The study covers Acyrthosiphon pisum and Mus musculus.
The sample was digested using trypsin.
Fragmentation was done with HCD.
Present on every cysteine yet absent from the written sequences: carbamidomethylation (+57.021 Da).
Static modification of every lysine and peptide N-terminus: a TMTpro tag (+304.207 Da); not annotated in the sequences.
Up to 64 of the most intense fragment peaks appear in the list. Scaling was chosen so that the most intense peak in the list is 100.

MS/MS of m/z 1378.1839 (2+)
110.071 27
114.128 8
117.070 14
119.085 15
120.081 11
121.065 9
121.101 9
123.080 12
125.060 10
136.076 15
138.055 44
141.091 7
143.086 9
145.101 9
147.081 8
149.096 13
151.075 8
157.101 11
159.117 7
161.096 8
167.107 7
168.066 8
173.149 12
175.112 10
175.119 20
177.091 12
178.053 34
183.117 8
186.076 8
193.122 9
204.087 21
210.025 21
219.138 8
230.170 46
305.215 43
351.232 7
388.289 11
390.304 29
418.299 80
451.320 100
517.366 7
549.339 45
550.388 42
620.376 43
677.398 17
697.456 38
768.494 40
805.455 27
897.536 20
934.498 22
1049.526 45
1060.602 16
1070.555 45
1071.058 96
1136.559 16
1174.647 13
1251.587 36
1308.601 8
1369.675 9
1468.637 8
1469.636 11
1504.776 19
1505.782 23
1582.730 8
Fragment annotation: y1 = 451.320 | y2 = 550.388 | y3 = 697.456 | y4 = 768.494 | y5 = 897.536 | y6 = 1060.602 | y7 = 1174.647 | y10 = 1504.776 | b1 = 418.299 | b2 = 549.339 | b3 = 620.376 | b4 = 677.398 | b5 = 805.455 | b6 = 934.498 | b7 = 1049.526 | b8 = 1136.559 | b9 = 1251.587 | b10 = 1308.601 | b11 = 1468.637 | a1 = 390.304 | p-NH3^2 = 1369.675 | F immonium = 120.081 | Y immonium = 136.076 | tag ion = 305.215 | b11 iso1 = 1469.636 | y10 iso1 = 1505.782
Peptide candidates:
  LMAGQEDSN(+0.98)GCINYEAFVK | 99%
PTMs: deamidation on N9; Elemental formula: C107[13C]14H189N25[15N]4O39S2; Monoisotopic mass: 2754.3490 Da; Intensity explained: 55%; Backbone bonds with an ion: 18 of 18; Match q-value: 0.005; Neutral mass: 2754.353 Da; Stretches of unproven order: none